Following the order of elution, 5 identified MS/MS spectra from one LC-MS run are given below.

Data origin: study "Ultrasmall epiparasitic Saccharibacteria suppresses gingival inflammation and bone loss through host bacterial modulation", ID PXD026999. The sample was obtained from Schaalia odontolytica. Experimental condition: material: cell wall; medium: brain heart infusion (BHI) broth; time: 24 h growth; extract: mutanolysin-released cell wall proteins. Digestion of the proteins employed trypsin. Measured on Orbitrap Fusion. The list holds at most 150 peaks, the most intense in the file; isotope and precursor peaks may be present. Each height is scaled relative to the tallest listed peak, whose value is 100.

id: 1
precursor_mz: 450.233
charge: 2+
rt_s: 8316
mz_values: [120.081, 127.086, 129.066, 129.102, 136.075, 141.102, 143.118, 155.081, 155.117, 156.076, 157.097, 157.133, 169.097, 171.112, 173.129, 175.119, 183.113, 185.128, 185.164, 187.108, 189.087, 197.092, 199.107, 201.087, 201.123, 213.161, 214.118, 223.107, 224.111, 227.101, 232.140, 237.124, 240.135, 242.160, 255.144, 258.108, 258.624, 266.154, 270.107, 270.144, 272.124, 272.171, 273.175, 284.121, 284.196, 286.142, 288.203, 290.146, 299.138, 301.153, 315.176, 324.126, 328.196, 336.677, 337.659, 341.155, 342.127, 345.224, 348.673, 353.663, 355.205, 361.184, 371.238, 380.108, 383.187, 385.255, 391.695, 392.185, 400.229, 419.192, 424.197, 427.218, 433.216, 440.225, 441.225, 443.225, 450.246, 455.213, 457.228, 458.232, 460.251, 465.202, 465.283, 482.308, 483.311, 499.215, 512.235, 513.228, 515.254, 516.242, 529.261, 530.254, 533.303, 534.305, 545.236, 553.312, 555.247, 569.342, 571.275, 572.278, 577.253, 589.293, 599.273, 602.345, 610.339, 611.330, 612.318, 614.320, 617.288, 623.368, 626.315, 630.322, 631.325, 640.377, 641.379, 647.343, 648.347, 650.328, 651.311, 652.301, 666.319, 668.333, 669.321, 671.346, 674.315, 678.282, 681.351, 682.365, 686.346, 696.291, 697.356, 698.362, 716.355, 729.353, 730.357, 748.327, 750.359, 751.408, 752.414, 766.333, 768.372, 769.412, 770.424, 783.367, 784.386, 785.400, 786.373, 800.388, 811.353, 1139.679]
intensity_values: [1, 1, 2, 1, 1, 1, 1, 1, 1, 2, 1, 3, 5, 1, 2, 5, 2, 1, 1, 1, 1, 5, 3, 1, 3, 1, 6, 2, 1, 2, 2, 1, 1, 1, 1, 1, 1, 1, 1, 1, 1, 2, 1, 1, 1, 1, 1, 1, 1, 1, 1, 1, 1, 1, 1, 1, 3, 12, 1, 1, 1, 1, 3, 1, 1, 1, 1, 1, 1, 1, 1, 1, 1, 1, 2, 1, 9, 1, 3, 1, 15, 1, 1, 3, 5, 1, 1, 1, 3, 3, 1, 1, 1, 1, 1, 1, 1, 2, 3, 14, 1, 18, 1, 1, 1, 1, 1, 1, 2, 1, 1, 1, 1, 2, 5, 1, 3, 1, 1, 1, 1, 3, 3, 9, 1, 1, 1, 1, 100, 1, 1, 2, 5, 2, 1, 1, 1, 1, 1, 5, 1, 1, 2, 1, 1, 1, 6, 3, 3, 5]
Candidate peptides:
1) VNPEDLGR | secure, 99%
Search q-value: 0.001
Assignments: int LG-CO (143.118) | int LG (171.112) | y1 (175.119) | b2-NH3 (197.092) | int PE-CO (199.107) | b2 (214.118) | int PE (227.101) | y2 (232.140) | y5-H2O 2+ (286.142) | y3-NH3 (328.196) | int PED (342.127) | y3 (345.224) | y7-H2O 2+ (391.695) | y7-NH3 2+ (392.185) | prec-H2O 2+ (441.225) | y4-NH3 (443.225) | int PEDL (455.213) | y4 (460.251) | int PEDLG (512.235) | y5 (589.293) | y6-NH3 (669.321) | y6 (686.346) | y7-NH3 (783.367) | y7 (800.388)

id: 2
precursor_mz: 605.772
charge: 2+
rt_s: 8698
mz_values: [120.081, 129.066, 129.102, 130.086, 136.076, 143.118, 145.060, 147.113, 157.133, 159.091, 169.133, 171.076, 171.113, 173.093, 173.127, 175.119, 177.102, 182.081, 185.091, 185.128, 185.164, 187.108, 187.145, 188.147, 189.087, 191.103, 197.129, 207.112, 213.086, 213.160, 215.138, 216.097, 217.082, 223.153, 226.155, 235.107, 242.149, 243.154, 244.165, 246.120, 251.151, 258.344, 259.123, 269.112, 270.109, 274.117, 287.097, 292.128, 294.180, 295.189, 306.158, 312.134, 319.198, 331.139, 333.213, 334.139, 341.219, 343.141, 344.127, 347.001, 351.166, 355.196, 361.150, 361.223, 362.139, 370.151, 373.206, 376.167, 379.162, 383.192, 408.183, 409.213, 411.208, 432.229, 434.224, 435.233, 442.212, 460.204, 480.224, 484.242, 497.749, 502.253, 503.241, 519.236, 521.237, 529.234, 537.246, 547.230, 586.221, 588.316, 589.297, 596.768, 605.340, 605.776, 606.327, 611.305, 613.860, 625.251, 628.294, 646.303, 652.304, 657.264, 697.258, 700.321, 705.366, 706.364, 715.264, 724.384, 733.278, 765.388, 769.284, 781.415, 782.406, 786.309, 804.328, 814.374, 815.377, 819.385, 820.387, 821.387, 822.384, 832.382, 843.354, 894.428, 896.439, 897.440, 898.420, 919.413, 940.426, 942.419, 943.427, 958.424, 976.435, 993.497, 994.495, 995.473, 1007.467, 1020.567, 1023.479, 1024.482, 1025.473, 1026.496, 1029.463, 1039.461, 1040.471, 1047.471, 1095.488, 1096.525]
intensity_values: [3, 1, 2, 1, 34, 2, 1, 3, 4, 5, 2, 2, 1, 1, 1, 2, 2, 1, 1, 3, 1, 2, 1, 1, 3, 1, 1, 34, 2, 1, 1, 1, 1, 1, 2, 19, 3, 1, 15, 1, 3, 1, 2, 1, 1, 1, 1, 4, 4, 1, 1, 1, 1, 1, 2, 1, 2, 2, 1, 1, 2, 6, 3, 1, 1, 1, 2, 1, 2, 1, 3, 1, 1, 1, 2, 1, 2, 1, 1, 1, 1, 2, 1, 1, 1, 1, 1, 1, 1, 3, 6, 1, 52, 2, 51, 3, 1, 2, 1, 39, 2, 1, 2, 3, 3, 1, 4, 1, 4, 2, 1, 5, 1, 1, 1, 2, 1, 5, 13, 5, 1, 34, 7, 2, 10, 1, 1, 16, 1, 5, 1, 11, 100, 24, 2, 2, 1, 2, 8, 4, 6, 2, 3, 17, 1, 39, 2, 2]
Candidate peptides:
1) YAGSWGSEEPK | secure, 99%
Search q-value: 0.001
Assignments: int AG (129.066) | y1-H2O (129.102) | y1-NH3 (130.086) | immonium Y (136.076) | int GS (145.060) | y1 (147.113) | immonium W (159.091) | int SE-CO (189.087) | a2 (207.112) | int AGS (216.097) | int SE (217.082) | y2-H2O (226.155) | b2 (235.107) | y2 (244.165) | b3-H2O (274.117) | b3 (292.128) | int GSW (331.139) | a4 (351.166) | y3-H2O (355.196) | b4-H2O (361.150) | y3 (373.206) | b4 (379.162) | y7-NH3 2+ (408.183) | y4-H2O (484.242) | y4 (502.253) | b5-H2O (547.230) | prec-H2O 2+ (596.768) | prec 2+ (605.776) | y6-H2O (628.294) | y6 (646.303) | y7-H2O (814.374) | y7-H2O iso1 (815.377) | y7 (832.382) | y8 (919.413) | y9-H2O (958.424) | y9 (976.435) | y10-H2O (1029.463) | y10 (1047.471)

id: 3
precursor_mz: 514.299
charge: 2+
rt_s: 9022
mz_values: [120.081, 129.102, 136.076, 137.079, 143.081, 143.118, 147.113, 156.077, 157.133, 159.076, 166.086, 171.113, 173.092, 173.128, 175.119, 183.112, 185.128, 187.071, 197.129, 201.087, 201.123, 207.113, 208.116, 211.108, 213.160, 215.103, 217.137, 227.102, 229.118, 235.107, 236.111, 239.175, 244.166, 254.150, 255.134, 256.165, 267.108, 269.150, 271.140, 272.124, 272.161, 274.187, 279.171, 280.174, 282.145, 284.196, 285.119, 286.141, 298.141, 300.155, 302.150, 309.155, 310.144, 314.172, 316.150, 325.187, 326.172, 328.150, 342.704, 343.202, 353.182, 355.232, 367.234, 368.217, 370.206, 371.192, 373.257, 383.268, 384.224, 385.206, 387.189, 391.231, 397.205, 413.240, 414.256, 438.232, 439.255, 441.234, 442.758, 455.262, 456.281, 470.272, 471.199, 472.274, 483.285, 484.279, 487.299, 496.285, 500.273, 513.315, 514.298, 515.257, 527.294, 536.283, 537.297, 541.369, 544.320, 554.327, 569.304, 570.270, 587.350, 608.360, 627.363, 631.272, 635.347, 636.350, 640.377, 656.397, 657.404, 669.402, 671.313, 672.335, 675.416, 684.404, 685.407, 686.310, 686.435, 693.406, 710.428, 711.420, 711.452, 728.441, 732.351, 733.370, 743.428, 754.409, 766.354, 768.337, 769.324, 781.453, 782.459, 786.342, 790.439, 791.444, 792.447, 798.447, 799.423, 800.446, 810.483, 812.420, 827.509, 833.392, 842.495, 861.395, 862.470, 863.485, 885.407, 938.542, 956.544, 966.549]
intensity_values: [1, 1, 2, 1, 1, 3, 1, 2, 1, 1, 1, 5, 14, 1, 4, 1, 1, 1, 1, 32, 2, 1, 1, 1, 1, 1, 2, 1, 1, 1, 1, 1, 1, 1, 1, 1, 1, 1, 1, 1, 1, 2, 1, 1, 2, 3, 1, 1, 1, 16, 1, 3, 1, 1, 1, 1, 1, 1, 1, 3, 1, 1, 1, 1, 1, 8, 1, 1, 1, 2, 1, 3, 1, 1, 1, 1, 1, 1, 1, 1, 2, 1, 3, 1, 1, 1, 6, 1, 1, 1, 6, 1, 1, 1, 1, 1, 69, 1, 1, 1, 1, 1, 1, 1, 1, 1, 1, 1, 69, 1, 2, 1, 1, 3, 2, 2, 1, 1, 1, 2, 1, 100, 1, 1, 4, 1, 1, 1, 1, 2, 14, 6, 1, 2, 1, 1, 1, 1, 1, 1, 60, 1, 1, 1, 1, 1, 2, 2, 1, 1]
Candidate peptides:
1) AEVALGNVVR | secure, 99%
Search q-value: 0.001
Assignments: int VA-CO (143.118) | int AL-CO (157.133) | int VA (171.113) | a2 (173.092) | y1 (175.119) | int AL (185.128) | b2 (201.087) | int EV-CO (201.123) | int EV-H2O (211.108) | int EV (229.118) | int GNV (271.140) | a3 (272.161) | y2 (274.187) | b3-H2O (282.145) | int VAL (284.196) | b3 (300.155) | b4-H2O (353.182) | int GNVV (370.206) | b4 (371.192) | y3 (373.257) | int LGNV (384.224) | int EVAL (413.240) | y8 2+ (414.256) | a5 (456.281) | y4-NH3 (470.272) | b5 (484.279) | y4 (487.299) | prec 2+ (514.298) | y5-NH3 (527.294) | y5 (544.320) | y6-NH3 (640.377) | y6 (657.404) | y7-NH3 (711.420) | y7 (728.441) | b8 (754.409) | y8-NH3 (810.483) | y8 (827.509) | y9-H2O (938.542) | y9 (956.544)

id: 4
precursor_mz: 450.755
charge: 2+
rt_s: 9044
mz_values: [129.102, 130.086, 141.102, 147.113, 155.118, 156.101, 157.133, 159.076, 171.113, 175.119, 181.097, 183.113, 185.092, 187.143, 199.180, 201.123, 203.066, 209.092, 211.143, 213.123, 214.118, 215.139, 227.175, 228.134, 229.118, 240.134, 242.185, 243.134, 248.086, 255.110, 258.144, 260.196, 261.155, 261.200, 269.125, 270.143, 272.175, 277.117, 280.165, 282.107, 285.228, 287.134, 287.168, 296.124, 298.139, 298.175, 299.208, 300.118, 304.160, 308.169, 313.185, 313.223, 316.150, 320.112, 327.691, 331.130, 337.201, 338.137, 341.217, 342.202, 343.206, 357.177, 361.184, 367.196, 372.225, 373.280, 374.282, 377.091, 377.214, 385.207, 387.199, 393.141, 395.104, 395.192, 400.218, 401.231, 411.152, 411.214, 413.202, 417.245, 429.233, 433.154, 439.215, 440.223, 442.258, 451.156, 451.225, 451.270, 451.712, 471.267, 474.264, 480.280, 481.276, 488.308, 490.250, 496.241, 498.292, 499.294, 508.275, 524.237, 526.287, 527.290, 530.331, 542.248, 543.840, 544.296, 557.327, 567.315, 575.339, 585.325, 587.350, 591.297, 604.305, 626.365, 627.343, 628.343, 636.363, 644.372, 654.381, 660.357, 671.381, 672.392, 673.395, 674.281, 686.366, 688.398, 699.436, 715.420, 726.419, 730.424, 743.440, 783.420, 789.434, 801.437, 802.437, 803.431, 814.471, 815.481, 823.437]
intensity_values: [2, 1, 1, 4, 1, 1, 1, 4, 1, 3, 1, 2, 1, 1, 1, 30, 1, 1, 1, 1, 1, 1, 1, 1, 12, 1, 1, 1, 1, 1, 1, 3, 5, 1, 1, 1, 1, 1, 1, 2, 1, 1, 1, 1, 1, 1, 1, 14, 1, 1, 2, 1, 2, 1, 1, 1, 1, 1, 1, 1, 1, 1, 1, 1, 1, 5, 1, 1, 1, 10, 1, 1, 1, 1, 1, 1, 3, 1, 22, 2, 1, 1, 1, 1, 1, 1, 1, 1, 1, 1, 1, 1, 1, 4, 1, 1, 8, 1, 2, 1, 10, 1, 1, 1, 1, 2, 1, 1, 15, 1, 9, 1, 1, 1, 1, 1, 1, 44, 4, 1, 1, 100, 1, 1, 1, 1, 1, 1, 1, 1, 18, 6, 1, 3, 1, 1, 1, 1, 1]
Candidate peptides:
1) VEPSDLLK | secure, 99%
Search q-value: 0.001
Assignments: y1-H2O (129.102) | y1-NH3 (130.086) | y1 (147.113) | int PS (185.092) | int LL-CO (199.180) | a2 (201.123) | int SD (203.066) | int LL (227.175) | b2 (229.118) | y2-H2O (242.185) | y2 (260.196) | y2 iso1 (261.200) | int PSD-H2O (282.107) | int SDL-H2O (298.139) | a3 (298.175) | int PSD (300.118) | int SDL (316.150) | y6-H2O 2+ (327.691) | int DLL (342.202) | int DLL iso1 (343.206) | y3 (373.280) | y3 iso1 (374.282) | a4 (385.207) | b4-H2O (395.192) | b4 (413.202) | int SDLL (429.233) | y4 (488.308) | int PSDLL (526.287) | int PSDLL iso1 (527.290) | y5-H2O (557.327) | y5 (575.339) | y6-H2O (654.381) | y6 (672.392) | y6 iso1 (673.395) | y7-H2O (783.420) | y7 (801.437) | y7 iso1 (802.437)

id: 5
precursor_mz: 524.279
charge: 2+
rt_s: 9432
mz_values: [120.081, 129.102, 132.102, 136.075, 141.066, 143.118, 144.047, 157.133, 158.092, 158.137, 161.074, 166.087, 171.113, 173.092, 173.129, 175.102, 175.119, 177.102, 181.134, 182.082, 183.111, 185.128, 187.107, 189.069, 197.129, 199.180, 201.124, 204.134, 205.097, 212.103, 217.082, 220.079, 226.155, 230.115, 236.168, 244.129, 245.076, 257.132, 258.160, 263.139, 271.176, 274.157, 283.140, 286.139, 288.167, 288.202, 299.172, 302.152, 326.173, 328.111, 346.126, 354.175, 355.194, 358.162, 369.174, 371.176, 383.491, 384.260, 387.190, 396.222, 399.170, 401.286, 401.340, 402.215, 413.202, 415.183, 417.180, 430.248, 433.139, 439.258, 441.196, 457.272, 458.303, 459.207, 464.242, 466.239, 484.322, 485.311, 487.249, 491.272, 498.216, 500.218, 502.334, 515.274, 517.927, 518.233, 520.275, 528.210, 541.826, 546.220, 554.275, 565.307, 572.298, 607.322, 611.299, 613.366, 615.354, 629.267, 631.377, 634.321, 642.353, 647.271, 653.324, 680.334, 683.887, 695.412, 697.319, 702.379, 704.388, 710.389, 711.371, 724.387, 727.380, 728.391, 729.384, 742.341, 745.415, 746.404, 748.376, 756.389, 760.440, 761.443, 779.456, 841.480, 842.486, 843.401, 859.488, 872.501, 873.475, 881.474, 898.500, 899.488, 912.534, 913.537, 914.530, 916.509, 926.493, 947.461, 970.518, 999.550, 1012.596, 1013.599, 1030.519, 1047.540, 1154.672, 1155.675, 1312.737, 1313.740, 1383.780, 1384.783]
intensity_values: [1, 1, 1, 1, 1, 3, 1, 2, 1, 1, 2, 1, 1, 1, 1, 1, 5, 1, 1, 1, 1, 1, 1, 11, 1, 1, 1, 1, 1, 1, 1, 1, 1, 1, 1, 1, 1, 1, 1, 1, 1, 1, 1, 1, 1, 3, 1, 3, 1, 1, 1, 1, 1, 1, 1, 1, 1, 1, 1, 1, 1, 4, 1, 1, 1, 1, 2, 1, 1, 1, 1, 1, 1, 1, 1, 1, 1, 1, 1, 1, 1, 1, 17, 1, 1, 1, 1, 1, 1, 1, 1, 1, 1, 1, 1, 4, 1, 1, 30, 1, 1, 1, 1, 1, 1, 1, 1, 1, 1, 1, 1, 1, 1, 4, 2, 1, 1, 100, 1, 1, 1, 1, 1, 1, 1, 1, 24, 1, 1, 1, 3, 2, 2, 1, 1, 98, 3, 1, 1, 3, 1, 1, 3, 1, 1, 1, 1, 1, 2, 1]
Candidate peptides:
1) MGIDETILR | secure, 99%
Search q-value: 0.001
Assignments: int GI-CO (143.118) | y1-NH3 (158.092) | a2 (161.074) | int GI (171.113) | y1 (175.119) | b2 (189.069) | int DE-CO (217.082) | int DE (245.076) | y2-NH3 (271.176) | a3 (274.157) | int GID (286.139) | y2 (288.202) | b3 (302.152) | int DET-H2O (328.111) | int DET (346.126) | int IDE (358.162) | y3-NH3 (384.260) | b4-H2O (399.170) | y3 (401.286) | int GIDE (415.183) | b4 (417.180) | y7 2+ (430.248) | int IDET (459.207) | y4-H2O (484.322) | y4-NH3 (485.311) | y4 (502.334) | prec-H2O 2+ (515.274) | b5-H2O (528.210) | b5 (546.220) | y5-H2O (613.366) | y5 (631.377) | b6 (647.271) | y6-H2O (728.391) | b7-H2O (742.341) | y6 (746.404) | y7-H2O (841.480) | y7-H2O iso1 (842.486) | y7 (859.488) | y8-H2O (898.500) | y8-NH3 (899.488) | y8 (916.509)